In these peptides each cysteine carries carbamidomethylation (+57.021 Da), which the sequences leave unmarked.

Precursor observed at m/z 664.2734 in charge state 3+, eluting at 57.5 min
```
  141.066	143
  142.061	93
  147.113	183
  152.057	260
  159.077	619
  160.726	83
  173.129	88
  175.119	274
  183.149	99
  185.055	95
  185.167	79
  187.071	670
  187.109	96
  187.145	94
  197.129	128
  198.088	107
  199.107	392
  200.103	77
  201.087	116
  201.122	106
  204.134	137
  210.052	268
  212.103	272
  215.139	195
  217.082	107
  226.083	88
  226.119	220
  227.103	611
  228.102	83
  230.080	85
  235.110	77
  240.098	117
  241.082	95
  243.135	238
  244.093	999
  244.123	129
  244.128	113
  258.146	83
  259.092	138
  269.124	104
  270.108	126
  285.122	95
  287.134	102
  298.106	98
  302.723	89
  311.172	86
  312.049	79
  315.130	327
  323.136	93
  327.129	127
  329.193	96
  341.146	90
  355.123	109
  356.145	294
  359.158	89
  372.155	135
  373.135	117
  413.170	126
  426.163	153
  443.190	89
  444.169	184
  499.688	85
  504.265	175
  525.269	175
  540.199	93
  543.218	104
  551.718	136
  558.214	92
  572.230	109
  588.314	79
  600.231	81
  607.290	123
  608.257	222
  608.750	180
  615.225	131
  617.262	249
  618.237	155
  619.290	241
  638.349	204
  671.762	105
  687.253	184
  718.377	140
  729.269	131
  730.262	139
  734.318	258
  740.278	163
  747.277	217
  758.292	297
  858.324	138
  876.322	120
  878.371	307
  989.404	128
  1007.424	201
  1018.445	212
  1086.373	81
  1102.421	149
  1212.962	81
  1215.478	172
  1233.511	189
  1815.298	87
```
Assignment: DAGAGGEEAPEEGSDDKDEL - 0.99
PTMs: none; Formula: C78H119N21O40; Calculated monoisotopic mass: 1989.7923 Da; Error: +3.0 ppm; Protein match: Heat shock 70 kDa protein C (hsp-3, P27420); Residues: 642-661; Organism: Caenorhabditis elegans
Fragment matches:
159.077 → a2+
187.071 → b2+
200.103 → int(AGA)
226.083 → b3-H2O+
243.135 → y2-H2O+
244.093 → b3+
244.123 → y4-NH3++
287.134 → a4+
315.130 → b4+
356.145 → int(PEE)
359.158 → int(DDK)
372.155 → b5+
373.135 → int(GGEE)
504.265 → y4+
540.199 → b7-H2O+
558.214 → b7+
608.257 → y11-H2O++
608.750 → y11-NH3++
615.225 → int(PEEGSD)
617.262 → y11++
619.290 → y5+
687.253 → b8+
734.318 → y6+
740.278 → b9-H2O+
758.292 → b9+
878.371 → y8+
989.404 → y9-H2O+
1007.424 → y9+
1233.511 → y11+

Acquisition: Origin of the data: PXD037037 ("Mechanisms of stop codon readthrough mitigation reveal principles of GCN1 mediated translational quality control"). Species in the dataset: Caenorhabditis elegans and Homo sapiens. Proteins were subjected to digestion with trypsin. Acquired on Q Exactive HF with HCD.